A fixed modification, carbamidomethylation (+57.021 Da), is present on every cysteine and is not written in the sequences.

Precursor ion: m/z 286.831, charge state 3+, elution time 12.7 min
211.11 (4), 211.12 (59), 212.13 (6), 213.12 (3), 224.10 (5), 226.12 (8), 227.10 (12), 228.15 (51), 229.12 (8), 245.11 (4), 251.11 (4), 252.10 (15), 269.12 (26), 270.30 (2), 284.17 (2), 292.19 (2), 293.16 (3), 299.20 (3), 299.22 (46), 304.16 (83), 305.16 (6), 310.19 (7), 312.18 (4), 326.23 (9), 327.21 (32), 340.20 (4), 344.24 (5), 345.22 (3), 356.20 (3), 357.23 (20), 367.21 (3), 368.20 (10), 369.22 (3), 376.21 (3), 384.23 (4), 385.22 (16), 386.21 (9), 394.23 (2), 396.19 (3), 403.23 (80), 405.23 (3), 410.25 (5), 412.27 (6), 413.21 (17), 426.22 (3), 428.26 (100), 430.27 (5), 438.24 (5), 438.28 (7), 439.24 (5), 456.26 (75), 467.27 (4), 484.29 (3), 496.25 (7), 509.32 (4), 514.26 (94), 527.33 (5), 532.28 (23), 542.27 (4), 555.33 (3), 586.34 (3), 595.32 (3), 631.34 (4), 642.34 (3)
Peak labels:
| m/z | ion |
|---|---|
| 304.16 | y2 +ER |
| 403.23 | y3 +V |
| 532.28 | y4 +E |
| 631.34 | y5 +V |
| 394.23 | y6^2 +R |
| 228.15 | b2 +AR |
| 327.21 | b3 +V |
| 456.26 | b4 +E |
| 385.22 | y3-H2O |
| 386.21 | y3-NH3 |
| 514.26 | y4-H2O |
| 211.12 | b2-NH3 |
| 310.19 | b3-NH3 |
| 438.24 | b4-H2O |
| 439.24 | b4-NH3 |
| 299.22 | a3 |
| 428.26 | a4 |
| 211.11 | internal VE-H2O |
| 229.12 | internal VE |
| 484.29 | internal RVEV |
First choice: ARVEVER
Estimated confidence: very strong
Molecular formula: C35H63N13O12
Theoretical neutral mass: 857.4719 Da
Explained intensity: 73%
Backbone bonds with an ion: 5 of 6
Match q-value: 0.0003
Protein match: Vimentin (VIM, P08670)
Residues: 169-175
Protein's organism: Homo sapiens
Precursor neutral mass: 857.471 Da
Residues whose order the peaks leave open: E6-R7

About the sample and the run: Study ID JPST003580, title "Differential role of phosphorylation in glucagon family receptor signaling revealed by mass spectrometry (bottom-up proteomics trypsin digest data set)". The specimen is from Homo sapiens. Proteolysis was carried out with trypsin.